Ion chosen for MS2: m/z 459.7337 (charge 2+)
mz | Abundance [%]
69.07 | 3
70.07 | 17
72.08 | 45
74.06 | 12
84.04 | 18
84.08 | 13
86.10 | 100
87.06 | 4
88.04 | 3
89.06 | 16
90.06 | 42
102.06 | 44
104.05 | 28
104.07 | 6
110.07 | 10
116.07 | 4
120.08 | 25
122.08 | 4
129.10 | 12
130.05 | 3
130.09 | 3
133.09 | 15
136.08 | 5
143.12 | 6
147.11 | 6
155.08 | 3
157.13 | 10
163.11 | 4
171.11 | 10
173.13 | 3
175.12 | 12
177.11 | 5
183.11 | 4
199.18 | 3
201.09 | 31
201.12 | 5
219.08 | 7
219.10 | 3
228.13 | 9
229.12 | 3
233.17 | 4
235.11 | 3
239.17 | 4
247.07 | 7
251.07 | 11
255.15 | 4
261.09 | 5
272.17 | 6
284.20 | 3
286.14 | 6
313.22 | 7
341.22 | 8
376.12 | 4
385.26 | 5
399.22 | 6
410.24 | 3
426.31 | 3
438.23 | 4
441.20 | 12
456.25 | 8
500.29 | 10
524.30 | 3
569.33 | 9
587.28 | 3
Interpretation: IGLGLDMEA, probability 0.99
PTMs: none | Mass error: +0.0 ppm | Intensity explained: 49% | Bond coverage: 6 of 8 | Measured neutral mass: 917.453 Da | Order taken from the database: I1-G2, L5-D6
Marked peaks: y1 (90.06) | y2 (219.10) | b2 (171.11) | b3 (284.20) | b4 (341.22) | b6 (569.33) | y2-H2O (201.09) | a2 (143.12) | a4 (313.22) | GLG internal (228.13) | GLD internal (286.14) | DME internal (376.12) | LGLD internal (399.22) | imm E-H2O (84.04) | imm L/I (86.10) | imm D (88.04) | imm E (102.06) | imm M (104.05)

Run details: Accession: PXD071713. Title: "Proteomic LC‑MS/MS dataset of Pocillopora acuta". Organism(s): Pocillopora acuta. Recorded for this sample: material: whole larvae (pool of 10); time: stage 4 settler. Protease used: trypsin. MS instrument: Q Exactive HF | fragmentation: HCD.